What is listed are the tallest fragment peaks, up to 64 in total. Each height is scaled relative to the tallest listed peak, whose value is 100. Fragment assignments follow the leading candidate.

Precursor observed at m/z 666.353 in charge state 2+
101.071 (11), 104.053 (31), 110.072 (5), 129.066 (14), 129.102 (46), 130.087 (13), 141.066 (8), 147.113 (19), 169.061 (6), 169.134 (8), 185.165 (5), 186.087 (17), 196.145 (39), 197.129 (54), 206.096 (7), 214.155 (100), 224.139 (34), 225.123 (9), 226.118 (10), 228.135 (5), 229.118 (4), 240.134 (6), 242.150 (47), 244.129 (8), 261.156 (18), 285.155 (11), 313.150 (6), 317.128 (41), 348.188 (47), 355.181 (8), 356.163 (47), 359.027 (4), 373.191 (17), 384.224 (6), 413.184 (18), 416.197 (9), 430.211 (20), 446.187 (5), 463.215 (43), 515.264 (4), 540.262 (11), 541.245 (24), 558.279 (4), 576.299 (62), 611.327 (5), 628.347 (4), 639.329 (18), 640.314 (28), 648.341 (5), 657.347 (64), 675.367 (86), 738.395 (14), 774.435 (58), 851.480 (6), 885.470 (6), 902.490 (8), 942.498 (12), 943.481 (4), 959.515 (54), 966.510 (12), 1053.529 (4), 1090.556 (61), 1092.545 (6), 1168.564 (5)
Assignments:
  101.071 a1
  104.053 immonium M
  129.102 y1-H2O
  130.087 y1-NH3
  147.113 y1
  186.087 internal GQ
  214.155 a2
  224.139 b2-H2O
  225.123 b2-NH3
  228.135 internal QV
  229.118 internal LD
  242.150 b2
  244.129 y2-NH3
  261.156 y2
  285.155 internal GQV
  317.128 internal MGQ
  348.188 y3
  355.181 b3-H2O
  356.163 b3-NH3
  373.191 b3
  384.224 internal GQVV
  413.184 b4-NH3
  416.197 internal MGQV
  430.211 b4
  446.187 y4-NH3
  463.215 y4
  540.262 b5-H2O
  541.245 b5-NH3
  576.299 y5
  639.329 b6-H2O
  640.314 b6-NH3
  675.367 y6
  738.395 b7-H2O
  774.435 y7
  851.480 b8-H2O
  885.470 y8-NH3
  902.490 y8
  942.498 y9-NH3
  959.515 y9
  966.510 b9-H2O
  1090.556 y10
  1168.564 b11-NH3
Top hit: QLMGQVVLDSNK (99%)
Mods: none; Molecular formula: C56H98N16O19S; Monoisotopic mass: 1330.6915 Da; From protein: Flagellar assembly factor FliW 2 (fliW2, O25929); Species: Helicobacter pylori

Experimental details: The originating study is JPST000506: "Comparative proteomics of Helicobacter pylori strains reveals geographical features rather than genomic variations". Experimental condition: organism: Helicobacter pylori. Peptides were produced with trypsin as the protease.